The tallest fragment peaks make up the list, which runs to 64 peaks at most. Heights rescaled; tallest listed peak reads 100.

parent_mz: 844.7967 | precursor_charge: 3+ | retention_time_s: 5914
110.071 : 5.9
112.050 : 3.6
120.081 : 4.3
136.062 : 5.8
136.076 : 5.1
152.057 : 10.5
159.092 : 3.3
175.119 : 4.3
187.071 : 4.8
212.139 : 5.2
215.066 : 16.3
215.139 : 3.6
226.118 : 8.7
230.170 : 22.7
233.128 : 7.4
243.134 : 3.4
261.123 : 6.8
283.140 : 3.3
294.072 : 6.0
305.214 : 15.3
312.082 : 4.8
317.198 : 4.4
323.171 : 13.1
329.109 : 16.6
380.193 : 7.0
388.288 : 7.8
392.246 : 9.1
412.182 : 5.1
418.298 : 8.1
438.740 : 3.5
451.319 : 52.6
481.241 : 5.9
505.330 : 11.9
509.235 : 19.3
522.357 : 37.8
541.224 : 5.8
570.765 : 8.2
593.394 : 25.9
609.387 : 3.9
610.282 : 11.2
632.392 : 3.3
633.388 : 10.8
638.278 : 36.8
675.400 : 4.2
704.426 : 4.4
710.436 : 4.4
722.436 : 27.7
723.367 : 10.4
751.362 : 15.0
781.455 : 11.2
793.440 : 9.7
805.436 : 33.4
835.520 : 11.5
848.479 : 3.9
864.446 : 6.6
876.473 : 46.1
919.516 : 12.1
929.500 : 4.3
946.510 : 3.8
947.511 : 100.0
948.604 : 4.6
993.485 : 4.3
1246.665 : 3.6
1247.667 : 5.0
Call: (tmtpro)-SLQGDAAPPQGEELIEAAK(tmtpro)
Confidence in the match: 0.99
Lower-ranked matches: n/a
Modifications: a TMTpro tag on the N-terminus and a TMTpro tag on K19
Error: -1.8 ppm
Share of listed intensity explained: 68%
Cleavages seen: 12 of 18
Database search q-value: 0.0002
Source protein: Diacylglycerol kinase zeta (DGKZ, Q13574)
Neutral mass: 2531.368 Da
Residues whose order the peaks leave open: G4-D5, P8-E13
Fragment ions: internal DA 187.071 | internal EL-CO 215.139 | internal PQ 226.118 | internal EL 243.134 | internal PQG 283.140 | whole tag 305.214 | internal PPQ 323.171 | internal PPQG 380.193 | b1 392.246 | internal PQGE 412.182 | y1 451.319 | b2 505.330 | internal PPQGE 509.235 | y2 522.357 | internal PQGEE 541.224 | y3 593.394 | b3 633.388 | internal PPQGEE 638.278 | y4-H2O 704.426 | y4 722.436 | y12^2 793.440 | b5 805.436 | y5 835.520 | a6 848.479 | b6 876.473 | a7 919.516 | b7-H2O 929.500 | b7 947.511 | y6 948.604

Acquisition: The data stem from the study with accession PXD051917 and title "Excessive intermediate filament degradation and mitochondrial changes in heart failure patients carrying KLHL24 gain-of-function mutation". The sample was sourced from Homo sapiens. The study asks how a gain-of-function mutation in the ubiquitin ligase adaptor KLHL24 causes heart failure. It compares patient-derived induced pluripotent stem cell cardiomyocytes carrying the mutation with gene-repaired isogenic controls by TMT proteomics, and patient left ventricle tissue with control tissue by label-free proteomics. Proteins were cut into peptides with trypsin. These are HCD spectra acquired on Orbitrap Exploris 480.